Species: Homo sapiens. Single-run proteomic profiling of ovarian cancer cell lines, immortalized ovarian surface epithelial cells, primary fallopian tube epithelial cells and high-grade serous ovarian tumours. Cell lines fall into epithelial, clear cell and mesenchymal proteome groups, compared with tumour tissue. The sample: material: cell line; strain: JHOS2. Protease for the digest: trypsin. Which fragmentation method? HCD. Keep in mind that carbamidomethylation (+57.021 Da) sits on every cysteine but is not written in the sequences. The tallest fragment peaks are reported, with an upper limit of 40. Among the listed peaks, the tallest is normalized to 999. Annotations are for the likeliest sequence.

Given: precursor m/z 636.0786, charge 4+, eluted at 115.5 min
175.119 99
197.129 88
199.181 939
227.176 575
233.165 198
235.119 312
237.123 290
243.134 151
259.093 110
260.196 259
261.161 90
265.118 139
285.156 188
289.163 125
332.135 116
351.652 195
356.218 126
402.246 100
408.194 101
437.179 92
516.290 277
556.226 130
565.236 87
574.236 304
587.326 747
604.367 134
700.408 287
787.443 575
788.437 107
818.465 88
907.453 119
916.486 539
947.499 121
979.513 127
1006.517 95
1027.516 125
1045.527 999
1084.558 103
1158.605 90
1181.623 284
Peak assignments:
| m/z | ion |
|---|---|
| 260.196 | y2 +LK |
| 604.367 | y5 +KSE |
| 818.465 | y7 +VD |
| 947.499 | y8 +E |
| 1084.558 | y9 +H |
| 1181.623 | y10 +P |
| 235.119 | b2 +HP |
| 437.179 | b4 +DS |
| 574.236 | b5 +H |
| 351.652 | b6²⁺ +Q |
| 408.194 | b7²⁺ +L |
| 332.135 | b3-H2O |
| 556.226 | b5-H2O |
| 285.156 | internal IGN |
| 565.236 | internal PDSHQ |
Sequences that fit: {"HPDSHQLFIGNLPHEVDKSELK with an M+1 precursor": "90%"}
Modified residues: none; Elemental formula: C113H174N32O35; Monoisotopic mass: 2539.2819 Da; Share of listed intensity explained: 26%; From protein: Ras GTPase-activating protein-binding protein 1 (G3BP1, Q13283); Organism: Homo sapiens; Neutral mass: 2540.285 Da (M+1 peak); Stretches of unproven order: H1-P2, D3-S4, F8-L12, V16-D17, K18-E20, L21-K22
Probable co-eluting peptide: LLEESIANLNR (2+), giving y1 175.119, b2 227.176, y2 289.163, b3 356.218, y3 402.246, y4 516.290, y5 587.326, y6 700.408, y7 787.443, y8 916.486, y9 1045.527, y10 1158.605